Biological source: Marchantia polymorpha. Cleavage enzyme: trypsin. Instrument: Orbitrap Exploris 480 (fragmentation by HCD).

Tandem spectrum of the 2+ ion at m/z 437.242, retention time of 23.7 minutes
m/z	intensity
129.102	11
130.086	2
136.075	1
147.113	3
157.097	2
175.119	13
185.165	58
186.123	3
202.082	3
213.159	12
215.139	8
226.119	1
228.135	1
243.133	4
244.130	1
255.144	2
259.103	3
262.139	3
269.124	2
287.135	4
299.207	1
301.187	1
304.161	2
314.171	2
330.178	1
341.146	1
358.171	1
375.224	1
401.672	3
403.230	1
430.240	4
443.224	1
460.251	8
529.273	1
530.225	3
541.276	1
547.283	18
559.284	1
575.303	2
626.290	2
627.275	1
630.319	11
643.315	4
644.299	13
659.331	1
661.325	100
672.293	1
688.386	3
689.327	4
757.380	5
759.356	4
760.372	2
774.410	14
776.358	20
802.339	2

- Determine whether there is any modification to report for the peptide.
  No, none.

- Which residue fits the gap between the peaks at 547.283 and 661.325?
  It works out to 114.042, which fits asparagine (N) (residue mass 114.043).

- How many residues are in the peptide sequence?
  8 residues in total.

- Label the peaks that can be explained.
  129.102 internal-GV-CO, 157.097 internal-GV, 175.119 y1, 185.165 a2, 202.082 internal-NS, 213.159 b2, 226.119 internal-SGV-H2O, 228.135 internal-IN, 244.130 internal-SGV, 259.103 internal-NSG, 287.135 y2-NH3, 299.207 a3, 304.161 y2, 358.171 internal-NSGV, 403.230 y3, 443.224 y4-NH3, 460.251 y4, 529.273 y5-H2O, 547.283 y5, 643.315 y6-H2O, 644.299 y6-NH3, 661.325 y6, 757.380 y7-NH3, 774.410 y7

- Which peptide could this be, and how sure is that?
  VINSGVER 99%
Apparently also in the isolation window: LEAEGTPR, 2+, precursor 436.73. Ions: 243.133 b2, 314.171 b3, 430.240 y4, 559.284 y5, 630.319 y6